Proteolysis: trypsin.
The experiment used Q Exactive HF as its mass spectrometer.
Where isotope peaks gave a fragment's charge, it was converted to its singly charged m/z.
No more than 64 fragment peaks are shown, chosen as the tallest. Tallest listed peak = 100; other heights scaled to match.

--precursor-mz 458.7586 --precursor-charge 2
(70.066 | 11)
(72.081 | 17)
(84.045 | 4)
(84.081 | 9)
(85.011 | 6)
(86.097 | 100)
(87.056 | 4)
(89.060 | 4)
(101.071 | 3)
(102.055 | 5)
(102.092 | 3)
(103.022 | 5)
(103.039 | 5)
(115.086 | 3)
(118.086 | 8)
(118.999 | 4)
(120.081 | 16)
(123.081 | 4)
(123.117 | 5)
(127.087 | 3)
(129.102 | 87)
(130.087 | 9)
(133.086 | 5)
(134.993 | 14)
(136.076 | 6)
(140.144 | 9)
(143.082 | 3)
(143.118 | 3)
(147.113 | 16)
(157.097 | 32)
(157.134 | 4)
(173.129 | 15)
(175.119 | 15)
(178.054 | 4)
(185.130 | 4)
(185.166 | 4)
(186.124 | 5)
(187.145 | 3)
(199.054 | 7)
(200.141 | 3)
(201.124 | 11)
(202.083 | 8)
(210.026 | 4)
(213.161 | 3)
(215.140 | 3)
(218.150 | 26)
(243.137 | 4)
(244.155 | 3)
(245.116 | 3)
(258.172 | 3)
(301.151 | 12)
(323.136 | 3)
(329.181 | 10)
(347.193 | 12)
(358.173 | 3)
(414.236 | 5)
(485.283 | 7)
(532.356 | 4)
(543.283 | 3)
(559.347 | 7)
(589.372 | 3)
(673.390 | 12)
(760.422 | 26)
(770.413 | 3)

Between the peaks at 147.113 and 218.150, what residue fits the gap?
Subtraction gives 71.037, which matches the residue mass of alanine (A) (71.037).

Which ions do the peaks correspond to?
147.113 is y(1) +K; 218.150 is y(2) +A; 347.193 is y(3) +E; 559.347 is y(5) +VL; 673.390 is y(6) +N; 760.422 is y(7) +S; 157.097 is b(1) +[Carbamyl]-L; 358.173 is b(3) +SN; 770.413 is b(7); 130.087 is y(1)-NH3; 200.141 is y(2)-H2O; 201.124 is y(2)-NH3; 329.181 is y(3)-H2O; 129.102 is a(1); 185.166 is internal VL-CO; 202.083 is internal SN; 213.161 is internal VL; 301.151 is internal SNV; 414.236 is internal SNVL; 72.081 is V immonium; 84.045 is E-H2O immonium; 84.081 is K-NH3 immonium; 86.097 is L/I immonium; 87.056 is N immonium; 102.055 is E immonium

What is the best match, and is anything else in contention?
[Carbamyl]-LSNVLEAK (90%)

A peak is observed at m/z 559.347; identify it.
The peak at m/z 559.347 is y(5): the last 5 residues (VLEAK), charge 1+.